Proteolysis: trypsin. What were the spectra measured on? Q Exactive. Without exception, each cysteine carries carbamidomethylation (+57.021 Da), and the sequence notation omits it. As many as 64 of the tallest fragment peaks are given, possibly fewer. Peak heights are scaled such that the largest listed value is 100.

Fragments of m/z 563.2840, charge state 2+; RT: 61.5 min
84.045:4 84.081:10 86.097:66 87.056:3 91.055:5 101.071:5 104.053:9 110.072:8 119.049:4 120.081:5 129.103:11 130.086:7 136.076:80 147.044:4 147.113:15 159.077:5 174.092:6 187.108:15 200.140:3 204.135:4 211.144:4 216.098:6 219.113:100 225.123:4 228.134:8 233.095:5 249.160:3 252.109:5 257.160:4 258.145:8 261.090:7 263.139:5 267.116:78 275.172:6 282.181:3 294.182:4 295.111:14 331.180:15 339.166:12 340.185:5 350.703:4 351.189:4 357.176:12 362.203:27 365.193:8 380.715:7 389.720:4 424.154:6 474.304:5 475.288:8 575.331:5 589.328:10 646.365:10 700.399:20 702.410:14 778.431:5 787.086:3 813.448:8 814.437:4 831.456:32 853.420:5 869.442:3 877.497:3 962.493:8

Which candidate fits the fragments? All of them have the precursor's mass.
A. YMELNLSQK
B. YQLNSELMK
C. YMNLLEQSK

A - YMELNLSQK. A count of matched b and y ions gives 10 for A, 2 for B and 5 for C.

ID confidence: 99%
Ion assignments:
imm Y 136.076
a2 267.116
imm L/I 86.097
y7 831.456
y3 362.203
y1 147.113
b2 295.111
y6 702.410
ELN-H2O internal 339.166
ELN internal 357.176
y1-H2O 129.103
y5 589.328
imm K-NH3 84.081
imm M 104.053
y4 475.288
y2-NH3 258.145
y8 962.493
LN internal 228.134
y7-H2O 813.448
y1-NH3 130.086
ME internal 261.090
y2 275.172
SQ internal 216.098
b3 424.154
imm Q 101.071
ME-CO internal 233.095
y7-NH3 814.437
imm E-H2O 84.045
y2-H2O 257.160
imm N 87.056
LN-CO internal 200.140